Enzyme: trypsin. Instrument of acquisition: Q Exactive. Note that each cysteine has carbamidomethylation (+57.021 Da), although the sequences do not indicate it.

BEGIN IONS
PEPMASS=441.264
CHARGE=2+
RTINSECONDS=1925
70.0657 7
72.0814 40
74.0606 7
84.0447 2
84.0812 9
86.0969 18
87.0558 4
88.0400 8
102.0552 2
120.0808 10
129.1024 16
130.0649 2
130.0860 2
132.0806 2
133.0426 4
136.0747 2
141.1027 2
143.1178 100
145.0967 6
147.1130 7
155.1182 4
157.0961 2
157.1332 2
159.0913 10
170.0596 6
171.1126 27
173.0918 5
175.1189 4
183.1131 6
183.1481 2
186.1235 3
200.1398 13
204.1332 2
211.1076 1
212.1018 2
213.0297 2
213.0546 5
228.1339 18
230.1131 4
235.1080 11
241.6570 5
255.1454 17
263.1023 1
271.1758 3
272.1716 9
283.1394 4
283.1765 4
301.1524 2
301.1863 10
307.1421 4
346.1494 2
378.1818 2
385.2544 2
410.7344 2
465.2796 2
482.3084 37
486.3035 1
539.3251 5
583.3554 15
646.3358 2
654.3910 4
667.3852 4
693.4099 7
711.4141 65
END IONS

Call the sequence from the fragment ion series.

With m/z 441.264 and charge 2+, the precursor has a neutral mass of 880.513 Da.

y ions in order from the C-terminus, measured from water plus a proton (19.018):
y1 175.1189: +156.1011 = R
y2 272.1716: +97.0527 = P
y3 385.2544: +113.0828 = L/I
y4 482.3084: +97.0540 = P
y5 583.3554: +101.0470 = T
y6 654.3910: +71.0356 = A
y7 711.4141: +57.0231 = G
MH+ minus the last y ion: 170.11 = possibly A + V, or G + L/I (order not shown)

For the b series, read from the N-terminus and start from a proton (1.007):
b2 171.1126: +170.1053 = possibly A + V, or G + L/I (order not shown)
b3 228.1339: +57.0213 = G

These singly charged ions give only part of the sequence: [170.1053 Da]GATPLPR. Leu and Ile weigh the same, so both are written L.

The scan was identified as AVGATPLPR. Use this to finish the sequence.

Gap 170.1053 -> AV (170.106)
The peptide's calculated mass is 880.513 Da.

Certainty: secure, 99%
Matched peaks:
175.1189 → y1+
272.1716 → y2+
385.2544 → y3+
482.3084 → y4+
241.6570 → y4++
583.3554 → y5+
654.3910 → y6+
711.4141 → y7+
171.1126 → b2+
228.1339 → b3+
255.1454 → y2-NH3+
465.2796 → y4-NH3+
283.1765 → y5-H2O++
693.4099 → y7-H2O+
143.1178 → a2+
200.1398 → a3+
129.1024 → internal-VG-CO
145.0967 → internal-AT-CO
157.0961 → internal-VG
173.0918 → internal-AT
212.1018 → internal-GAT-H2O
230.1131 → internal-GAT
70.0657 → imm(P)
72.0814 → imm(V)
74.0606 → imm(T)
86.0969 → imm(L/I)